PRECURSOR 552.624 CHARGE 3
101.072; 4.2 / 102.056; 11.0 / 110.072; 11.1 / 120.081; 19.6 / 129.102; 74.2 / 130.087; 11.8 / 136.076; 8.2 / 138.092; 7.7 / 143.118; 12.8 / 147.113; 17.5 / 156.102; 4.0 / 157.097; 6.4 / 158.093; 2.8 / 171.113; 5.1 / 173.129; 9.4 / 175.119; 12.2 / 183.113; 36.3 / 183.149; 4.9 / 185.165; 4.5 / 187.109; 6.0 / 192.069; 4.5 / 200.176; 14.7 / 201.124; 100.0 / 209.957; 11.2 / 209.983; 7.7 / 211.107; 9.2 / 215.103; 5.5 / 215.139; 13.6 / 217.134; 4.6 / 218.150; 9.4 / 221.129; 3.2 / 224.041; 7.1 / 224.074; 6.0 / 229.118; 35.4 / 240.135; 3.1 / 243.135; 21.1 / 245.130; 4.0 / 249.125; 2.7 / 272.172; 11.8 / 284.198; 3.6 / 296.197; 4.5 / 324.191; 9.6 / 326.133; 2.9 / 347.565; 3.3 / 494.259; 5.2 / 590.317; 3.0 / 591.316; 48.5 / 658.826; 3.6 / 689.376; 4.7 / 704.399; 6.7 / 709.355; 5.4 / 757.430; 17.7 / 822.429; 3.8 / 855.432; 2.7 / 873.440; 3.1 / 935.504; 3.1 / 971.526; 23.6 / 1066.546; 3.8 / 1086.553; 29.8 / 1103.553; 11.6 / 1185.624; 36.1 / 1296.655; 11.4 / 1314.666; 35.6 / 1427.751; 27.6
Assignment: EVIEVDVDETVRPR
Assignment confidence: very high
Elemental formula: C70H118N20O26
Cleavages seen: 8 of 13
Observed mass: 1654.850 Da
Labelled peaks: 175.119 [y1] | 272.172 [y2] | 757.430 [y6] | 971.526 [y8] | 1086.553 [y9] | 1185.624 [y10] | 1314.666 [y11] | 1427.751 [y12] | 229.118 [b2] | 158.093 [y1-NH3] | 855.432 [y7-NH3] | 1296.655 [y11-H2O] | 211.107 [b2-H2O] | 324.191 [b3-H2O] | 102.056 [a1] | 201.124 [a2] | 187.109 [internal VD-CO] | 215.103 [internal VD] | 215.139 [internal IE-CO] | 243.135 [internal IE]

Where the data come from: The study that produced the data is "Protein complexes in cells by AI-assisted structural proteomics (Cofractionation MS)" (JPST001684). The specimen is from Bacillus subtilis subsp. subtilis str. 168. Experimental condition: strain: 168. Protein digestion was performed with trypsin. Note that the instrument was Q Exactive.